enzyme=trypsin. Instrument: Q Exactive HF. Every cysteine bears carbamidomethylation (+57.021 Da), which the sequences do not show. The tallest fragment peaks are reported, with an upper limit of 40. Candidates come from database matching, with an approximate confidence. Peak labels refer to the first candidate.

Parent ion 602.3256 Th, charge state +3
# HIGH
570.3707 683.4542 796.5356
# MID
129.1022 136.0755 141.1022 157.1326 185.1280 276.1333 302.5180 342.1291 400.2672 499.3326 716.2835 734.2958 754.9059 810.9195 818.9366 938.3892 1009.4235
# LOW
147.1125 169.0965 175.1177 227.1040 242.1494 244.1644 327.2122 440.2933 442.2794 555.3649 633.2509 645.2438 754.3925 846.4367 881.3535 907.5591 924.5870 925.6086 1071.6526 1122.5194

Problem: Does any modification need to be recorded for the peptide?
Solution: No reportable modification.

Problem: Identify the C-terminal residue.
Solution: It is lysine (K).

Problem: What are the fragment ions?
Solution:
129.1022,y_1-18
136.0755,imm Y
141.1022,a_2
147.1125,y_1
157.1326,IA-28 internal
169.0965,b_2
185.1280,IA internal
227.1040,PE internal
242.1494,QL internal
244.1644,y_2
276.1333,FQ internal
327.2122,AVR internal
342.1291,PED internal
400.2672,y_3
440.2933,IAVR internal
499.3326,y_4
570.3707,y_5
633.2509,b_6
683.4542,y_6
716.2835,b_7-18
734.2958,b_7
796.5356,y_7
818.9366,y_14^2
907.5591,y_8-17
924.5870,y_8
1009.4235,b_9
1071.6526,y_9

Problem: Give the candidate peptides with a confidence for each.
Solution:
1) APEDGYTFQLIAVRPK, very strong, 99%